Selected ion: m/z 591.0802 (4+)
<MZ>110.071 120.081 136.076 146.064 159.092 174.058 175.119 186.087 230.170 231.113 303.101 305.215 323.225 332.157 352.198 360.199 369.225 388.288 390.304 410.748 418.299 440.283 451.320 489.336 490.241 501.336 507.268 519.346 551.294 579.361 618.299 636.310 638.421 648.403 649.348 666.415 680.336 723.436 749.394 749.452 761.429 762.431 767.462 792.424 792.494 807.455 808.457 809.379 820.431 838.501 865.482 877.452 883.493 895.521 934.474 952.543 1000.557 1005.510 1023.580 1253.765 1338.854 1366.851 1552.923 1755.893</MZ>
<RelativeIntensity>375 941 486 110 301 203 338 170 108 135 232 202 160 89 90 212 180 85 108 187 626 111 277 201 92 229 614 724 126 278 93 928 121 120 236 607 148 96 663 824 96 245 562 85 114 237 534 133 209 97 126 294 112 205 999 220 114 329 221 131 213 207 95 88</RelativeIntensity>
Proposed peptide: [TMTpro]-LAVGNGLRPAIWEEFTQR
Confidence: 90%
Mass error: -0.4 ppm; Matched intensity: 23%; Bond coverage: 8 of 17; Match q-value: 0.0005; Species: Rattus norvegicus; Measured neutral mass: 2360.292 Da
Annotated peaks: 120.081 is imm(F) | 159.092 is imm(W) | 175.119 is y1 | 305.215 is tag ion | 332.157 is y5-NH3²⁺ | 390.304 is a1 | 418.299 is b1 | 489.336 is b2 | 551.294 is y4 | 680.336 is y5 | 809.379 is y6 | 1253.765 is b10 | 1338.854 is a11 | 1366.851 is b11 | 1552.923 is b12 | 1755.893 is y15-H2O

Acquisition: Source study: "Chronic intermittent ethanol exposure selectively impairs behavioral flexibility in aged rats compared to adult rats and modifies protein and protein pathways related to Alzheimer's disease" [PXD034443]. Organism(s): Rattus norvegicus. Recorded for this sample: material: hippocampus; time: young adult (8 weeks old at start); tmt mix: ethanol gavage and water gavage rats; fraction: 13. The protease here was trypsin. Acquisition was done on Q Exactive HF.